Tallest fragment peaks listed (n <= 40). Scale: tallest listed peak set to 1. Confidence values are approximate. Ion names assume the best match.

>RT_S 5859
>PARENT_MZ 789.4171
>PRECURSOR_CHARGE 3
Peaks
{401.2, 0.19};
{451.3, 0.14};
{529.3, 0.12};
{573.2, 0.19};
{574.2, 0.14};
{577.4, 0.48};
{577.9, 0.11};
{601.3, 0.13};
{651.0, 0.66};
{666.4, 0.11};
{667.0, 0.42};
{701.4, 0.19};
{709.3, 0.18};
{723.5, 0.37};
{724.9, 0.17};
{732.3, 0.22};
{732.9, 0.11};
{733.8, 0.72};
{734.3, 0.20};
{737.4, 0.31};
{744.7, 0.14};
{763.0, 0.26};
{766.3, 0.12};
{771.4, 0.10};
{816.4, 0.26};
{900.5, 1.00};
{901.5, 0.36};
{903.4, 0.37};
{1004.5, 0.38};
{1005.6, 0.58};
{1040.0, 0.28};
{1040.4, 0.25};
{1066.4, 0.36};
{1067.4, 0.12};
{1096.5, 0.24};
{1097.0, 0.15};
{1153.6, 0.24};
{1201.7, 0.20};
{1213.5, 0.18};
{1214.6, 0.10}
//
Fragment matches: y3 (401.2); y4 (529.3); b8^2+ (577.4); b9^2+ (651.0); b3 (666.4); y6 (701.4); b10-H2O^2+ (723.5); y13-H2O^2+ (724.9); b10^2+ (732.3); y13^2+ (733.8); b4 (737.4); y7 (816.4); b5 (900.5); y8 (903.4); b16^2+ (1040.0); y9 (1066.4); y9 isotope (1067.4); b17^2+ (1096.5); b8 (1153.6); y10 (1213.5); y10 isotope (1214.6)
Top hit: [+304.2071]-LFTAYPGVFYSDDGQILR
Chance of being right: 0.99
Monoisotopic mass: 2365.2279 Da
Error: +0.7 ppm
Intensity explained: 61%
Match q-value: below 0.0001
Protein's organism: Streptomyces formicae
Residues whose order the peaks leave open: L1-T3, P6-V8, D13-G14

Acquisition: The analysed material came from Streptomyces formicae. The sample: material: whole-cell biomass; medium: SFM agar; time: 5 days growth. The protease used was trypsin. Note that the data were acquired on Orbitrap Eclipse with CID fragmentation. Low-resolution MS/MS; allow 0.5 m/z on fragment masses.